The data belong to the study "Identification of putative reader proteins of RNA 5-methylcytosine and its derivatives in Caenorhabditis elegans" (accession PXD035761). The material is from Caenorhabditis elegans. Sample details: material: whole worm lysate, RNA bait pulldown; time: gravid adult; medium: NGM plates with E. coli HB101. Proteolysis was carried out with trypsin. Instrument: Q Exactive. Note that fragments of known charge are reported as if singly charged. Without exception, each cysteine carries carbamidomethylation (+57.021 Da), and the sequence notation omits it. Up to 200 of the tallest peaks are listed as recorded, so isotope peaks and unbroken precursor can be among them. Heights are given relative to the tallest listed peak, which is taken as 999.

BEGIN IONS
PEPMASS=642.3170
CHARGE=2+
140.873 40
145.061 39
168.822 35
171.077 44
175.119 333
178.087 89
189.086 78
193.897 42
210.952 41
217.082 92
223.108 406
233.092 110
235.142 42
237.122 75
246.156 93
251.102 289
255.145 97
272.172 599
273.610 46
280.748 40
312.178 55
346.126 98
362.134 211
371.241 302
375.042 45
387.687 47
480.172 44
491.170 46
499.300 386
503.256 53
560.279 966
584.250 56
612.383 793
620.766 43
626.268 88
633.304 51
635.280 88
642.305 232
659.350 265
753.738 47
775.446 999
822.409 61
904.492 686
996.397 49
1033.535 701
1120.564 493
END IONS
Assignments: 175.12 = y1; 272.17 = y2; 371.24 = y3; 499.30 = y4; 612.38 = y5; 775.45 = y6; 904.49 = y7; 1033.54 = y8; 1120.56 = y9; 251.10 = b2; 255.15 = y2-NH3; 233.09 = b2-H2O; 362.13 = b3-H2O; 223.11 = a2; 189.09 = int(SE-CO); 217.08 = int(SE); 346.13 = int(SEE)
Candidate sequences:
1. YSEEYIQVPR (confidence 99%)
Modified residues: none
Molecular formula: C58H86N14O19
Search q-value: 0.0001
Taxon: Caenorhabditis elegans
Measured neutral mass: 1282.619 Da